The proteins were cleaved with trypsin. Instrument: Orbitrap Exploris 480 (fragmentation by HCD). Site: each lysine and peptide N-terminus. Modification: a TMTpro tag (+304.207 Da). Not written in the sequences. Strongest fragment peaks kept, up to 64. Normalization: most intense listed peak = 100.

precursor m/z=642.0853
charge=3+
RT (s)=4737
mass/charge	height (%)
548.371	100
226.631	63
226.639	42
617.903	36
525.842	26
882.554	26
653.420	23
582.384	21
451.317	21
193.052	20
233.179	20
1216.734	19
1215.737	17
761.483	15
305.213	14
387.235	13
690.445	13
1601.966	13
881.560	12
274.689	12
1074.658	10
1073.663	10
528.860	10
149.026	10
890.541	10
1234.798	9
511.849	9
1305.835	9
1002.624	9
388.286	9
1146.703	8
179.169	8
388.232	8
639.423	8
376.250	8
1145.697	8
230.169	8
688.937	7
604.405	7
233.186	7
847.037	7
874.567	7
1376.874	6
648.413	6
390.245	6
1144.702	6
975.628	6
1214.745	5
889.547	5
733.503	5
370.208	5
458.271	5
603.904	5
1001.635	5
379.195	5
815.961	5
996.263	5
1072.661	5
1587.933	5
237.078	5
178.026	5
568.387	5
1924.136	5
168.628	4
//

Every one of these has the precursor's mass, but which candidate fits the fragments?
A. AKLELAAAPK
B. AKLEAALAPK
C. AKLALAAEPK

Chosen: A (AKLELAAAPK).

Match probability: 0.99
Fragment annotation:
451.317: y1
548.371: y2
274.689: y2(2+)
690.445: y4
761.483: y5
874.567: y6
376.250: b1
525.842: b4(2+)
582.384: b5(2+)
1234.798: b6
617.903: b6(2+)
1305.835: b7
653.420: b7(2+)
1376.874: b8
688.937: b8(2+)
305.213: cleaved tag